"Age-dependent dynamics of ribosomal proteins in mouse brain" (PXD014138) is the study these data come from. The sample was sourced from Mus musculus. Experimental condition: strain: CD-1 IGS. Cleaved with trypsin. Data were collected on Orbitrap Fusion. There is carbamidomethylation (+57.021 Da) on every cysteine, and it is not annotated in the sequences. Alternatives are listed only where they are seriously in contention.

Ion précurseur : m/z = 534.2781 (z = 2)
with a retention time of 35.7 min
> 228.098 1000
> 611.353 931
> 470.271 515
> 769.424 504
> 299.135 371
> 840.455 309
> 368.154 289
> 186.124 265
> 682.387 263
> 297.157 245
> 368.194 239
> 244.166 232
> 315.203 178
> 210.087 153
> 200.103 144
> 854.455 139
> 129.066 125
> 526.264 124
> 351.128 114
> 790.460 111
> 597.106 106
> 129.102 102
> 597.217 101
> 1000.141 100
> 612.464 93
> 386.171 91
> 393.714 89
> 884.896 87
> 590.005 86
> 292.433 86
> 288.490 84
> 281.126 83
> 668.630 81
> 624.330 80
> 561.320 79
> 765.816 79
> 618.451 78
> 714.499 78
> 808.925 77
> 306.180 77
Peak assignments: {"y1-H2O": 129.10, "a2": 200.10, "b2-H2O": 210.09, "b2": 228.10, "y2": 244.17, "b3-H2O": 281.13, "internal PAQ": 297.16, "b3": 299.14, "y6(2+)": 306.18, "y3": 315.20, "b4-H2O": 368.15, "internal APAQ": 368.19, "b4": 386.17, "y6": 611.35, "y7": 682.39, "y8": 769.42, "y9": 840.46}
Interpretation: [+27.9949]-AQASAPAQAPK - probable
Formula: C45H74N14O16 | Theoretical neutral mass: 1066.5407 Da | Explained intensity: 65% | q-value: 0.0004 | Taxon: Mus musculus | Observed mass: 1066.542 Da | Residues whose order the peaks leave open: A1-Q2, P6-Q8, P10-K11